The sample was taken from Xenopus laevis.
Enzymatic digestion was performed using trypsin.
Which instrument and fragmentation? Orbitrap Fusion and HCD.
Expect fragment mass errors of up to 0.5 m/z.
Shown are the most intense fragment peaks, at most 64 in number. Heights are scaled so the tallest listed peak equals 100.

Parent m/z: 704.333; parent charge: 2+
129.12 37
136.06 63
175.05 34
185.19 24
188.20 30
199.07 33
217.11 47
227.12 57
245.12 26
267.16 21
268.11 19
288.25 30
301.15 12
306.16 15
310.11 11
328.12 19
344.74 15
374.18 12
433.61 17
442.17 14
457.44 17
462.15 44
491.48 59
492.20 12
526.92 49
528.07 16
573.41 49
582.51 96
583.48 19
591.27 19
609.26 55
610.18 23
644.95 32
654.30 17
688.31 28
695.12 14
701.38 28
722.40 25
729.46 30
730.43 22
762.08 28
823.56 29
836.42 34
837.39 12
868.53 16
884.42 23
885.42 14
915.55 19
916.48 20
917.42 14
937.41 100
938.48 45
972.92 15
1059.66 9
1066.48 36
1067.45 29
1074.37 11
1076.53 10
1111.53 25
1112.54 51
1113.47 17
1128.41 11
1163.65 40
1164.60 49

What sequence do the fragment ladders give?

Since the precursor at m/z 704.333 has charge 2+, its neutral mass is 1406.651 Da.

Starting from water plus a proton (19.018), the y series reads from the C-terminus:
y1 175.05: +156.03 = R
y2 306.16: +131.11 = M
y(n) 462.15: +155.99 = possibly R, or G + V
y(n) 609.26: +147.11 = F
y(n) 722.40: +113.14 = L/I
y(n) 836.42: +114.02 = N
y(n) 937.41: +100.99 = T
y(n) 1066.48: +129.07 = E
y(n) 1163.65: +97.17 = P
Between the last y ion and the whole peptide (MH+): 244.01 = possibly D + E, or F + P, or L/I + M, or M(+15.99) + P

These singly charged ions give only part of the sequence: <244.01>PETNLF<155.99>MR. Any L could be I.

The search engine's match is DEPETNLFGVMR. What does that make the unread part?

DE accounts for the 244.01 gap (calc. 244.070).
GV accounts for the 155.99 gap (calc. 156.090).
Its calculated mass is 1406.650 Da, and the precursor gives 1406.651.

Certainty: 0.99
Ions assigned: 175.05 [y1], 217.11 [a2], 245.12 [b2], 306.16 [y2], 462.15 [y4], 582.51 [y10^2+], 591.27 [y5-H2O], 609.26 [y5], 610.18 [y5 13C], 695.12 [prec-H2O^2+], 722.40 [y6], 836.42 [y7], 837.39 [y7 13C], 937.41 [y8], 938.48 [y8 13C], 1066.48 [y9], 1067.45 [y9 13C], 1163.65 [y10]